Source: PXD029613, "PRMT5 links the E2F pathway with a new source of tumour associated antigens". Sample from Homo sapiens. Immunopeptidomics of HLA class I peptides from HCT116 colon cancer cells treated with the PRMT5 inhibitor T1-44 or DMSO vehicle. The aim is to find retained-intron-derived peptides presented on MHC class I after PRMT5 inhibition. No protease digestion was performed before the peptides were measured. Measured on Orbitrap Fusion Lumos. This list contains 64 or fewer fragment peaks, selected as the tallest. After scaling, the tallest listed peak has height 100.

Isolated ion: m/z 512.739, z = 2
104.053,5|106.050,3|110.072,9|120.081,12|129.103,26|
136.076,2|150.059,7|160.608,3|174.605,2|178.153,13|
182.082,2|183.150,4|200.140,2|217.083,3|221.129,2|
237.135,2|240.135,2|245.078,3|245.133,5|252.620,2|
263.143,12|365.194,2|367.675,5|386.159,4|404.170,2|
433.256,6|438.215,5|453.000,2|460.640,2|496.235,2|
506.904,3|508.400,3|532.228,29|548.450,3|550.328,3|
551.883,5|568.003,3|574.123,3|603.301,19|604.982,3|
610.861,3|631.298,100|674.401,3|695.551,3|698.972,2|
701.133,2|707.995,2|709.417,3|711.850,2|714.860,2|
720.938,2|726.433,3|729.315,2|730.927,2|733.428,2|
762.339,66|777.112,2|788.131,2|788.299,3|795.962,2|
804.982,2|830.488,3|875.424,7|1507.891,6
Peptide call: HEHQVMLM (99%)
Modifications: none; Molecular formula: C43H69N13O12S2; Calculated mass: 1023.4630 Da; Intensity explained: 60%; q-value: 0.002; Protein's organism: Homo sapiens; Observed mass: 1023.463 Da
Matched peaks:
b5: 631.298
b6: 762.339
b4: 532.228
a5: 603.301
y2: 263.143
H immonium: 110.072
y1: 150.059
b7: 875.424
y2-H2O: 245.133
b7²⁺: 438.215
M immonium: 104.053
b3-H2O: 386.159
int(HQVM): 496.235
b3: 404.170
int(HQV): 365.194